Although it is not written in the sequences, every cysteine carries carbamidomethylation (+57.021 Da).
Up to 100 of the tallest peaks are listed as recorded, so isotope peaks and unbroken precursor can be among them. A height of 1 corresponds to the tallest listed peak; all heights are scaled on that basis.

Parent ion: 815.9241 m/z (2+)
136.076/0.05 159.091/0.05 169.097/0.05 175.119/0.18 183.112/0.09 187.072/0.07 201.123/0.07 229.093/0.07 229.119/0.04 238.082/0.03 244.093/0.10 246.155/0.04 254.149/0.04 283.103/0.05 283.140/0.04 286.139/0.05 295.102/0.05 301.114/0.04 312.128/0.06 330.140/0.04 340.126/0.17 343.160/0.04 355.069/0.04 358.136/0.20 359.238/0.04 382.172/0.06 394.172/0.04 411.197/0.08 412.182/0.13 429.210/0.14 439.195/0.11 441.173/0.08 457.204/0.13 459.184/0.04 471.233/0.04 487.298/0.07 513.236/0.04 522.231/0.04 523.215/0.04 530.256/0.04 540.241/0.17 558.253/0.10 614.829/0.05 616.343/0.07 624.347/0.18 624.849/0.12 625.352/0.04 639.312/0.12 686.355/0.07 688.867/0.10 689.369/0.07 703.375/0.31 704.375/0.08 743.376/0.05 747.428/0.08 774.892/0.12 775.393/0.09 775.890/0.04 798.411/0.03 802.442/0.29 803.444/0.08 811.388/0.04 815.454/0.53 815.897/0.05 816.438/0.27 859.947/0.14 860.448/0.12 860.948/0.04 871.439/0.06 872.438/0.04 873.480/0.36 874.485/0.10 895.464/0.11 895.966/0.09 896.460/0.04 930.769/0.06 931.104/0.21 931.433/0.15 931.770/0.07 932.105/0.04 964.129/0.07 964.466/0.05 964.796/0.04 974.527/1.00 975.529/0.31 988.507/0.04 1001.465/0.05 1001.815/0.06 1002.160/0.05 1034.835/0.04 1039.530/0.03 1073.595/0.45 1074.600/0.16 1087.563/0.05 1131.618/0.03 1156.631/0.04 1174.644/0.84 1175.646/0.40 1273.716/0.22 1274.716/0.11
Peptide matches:
1) GGGGEVTVTAVSEQLAR: firm, 99%
Mods: none
Formula: C67H115N21O26
Precursor mass error: +0.9 ppm
Cleavages seen: 13 of 16
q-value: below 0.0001
Taxon: Frankia alni
Identified fragments: y1 (175.12), internal-VT-H2O (183.11), internal-GE (187.07), internal-VT (201.12), b4 (229.09), internal-EV (229.12), internal-GGE (244.09), y2 (246.16), internal-GEV (286.14), internal-GGGE (301.11), a5 (330.14), b5-H2O (340.13), internal-GGEV (343.16), b5 (358.14), y3 (359.24), a6 (429.21), b6-H2O (439.20), b6 (457.20), y4 (487.30), a7 (530.26), b7-H2O (540.24), b7 (558.25), y5 (616.34), b8-H2O (639.31), y6 (703.38), y6 M+1 (704.38), y7 (802.44), y7 M+1 (803.44), b10-H2O (811.39), y8 (873.48), y8 M+1 (874.49), y9 (974.53), y9 M+1 (975.53), y10 (1073.60), y10 M+1 (1074.60), y11-H2O (1156.63), y11 (1174.64), y11 M+1 (1175.65), y12 (1273.72), y12 M+1 (1274.72)

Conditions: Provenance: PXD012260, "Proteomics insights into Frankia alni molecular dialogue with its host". Taxon: Frankia alni ACN14a. Recorded for this sample: strain: ACN14a. Digest: trypsin. Instrument | Q Exactive.